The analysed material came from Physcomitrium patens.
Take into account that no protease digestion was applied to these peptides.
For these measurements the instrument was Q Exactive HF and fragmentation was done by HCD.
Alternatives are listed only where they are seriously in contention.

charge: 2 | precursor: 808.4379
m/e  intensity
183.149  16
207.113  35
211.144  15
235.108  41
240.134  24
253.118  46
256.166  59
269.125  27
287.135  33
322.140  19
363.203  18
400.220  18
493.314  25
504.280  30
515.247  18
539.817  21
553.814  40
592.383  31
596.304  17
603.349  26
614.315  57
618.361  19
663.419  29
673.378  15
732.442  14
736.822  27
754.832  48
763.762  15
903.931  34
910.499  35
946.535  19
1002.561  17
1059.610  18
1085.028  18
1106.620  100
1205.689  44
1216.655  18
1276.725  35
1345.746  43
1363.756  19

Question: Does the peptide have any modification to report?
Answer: Nope.

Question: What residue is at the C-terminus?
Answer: The residue is serine (S).

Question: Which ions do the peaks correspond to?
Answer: 253.118 y2, 1002.561 y10, 1216.655 y12, 287.135 b3, 400.220 b4, 515.247 b5, 614.315 b6, 910.499 b9, 504.280 b10^2, 1106.620 b11, 553.814 b11^2, 1205.689 b12, 603.349 b12^2, 1276.725 b13, 1363.756 b14, 235.108 y2-H2O, 322.140 y3-H2O, 269.125 b3-H2O, 596.304 b6-H2O, 1345.746 b14-H2O, 673.378 b14-H2O^2

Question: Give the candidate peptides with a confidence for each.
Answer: GTQLDVKPAPVVASFS
Confidence: very high, 99%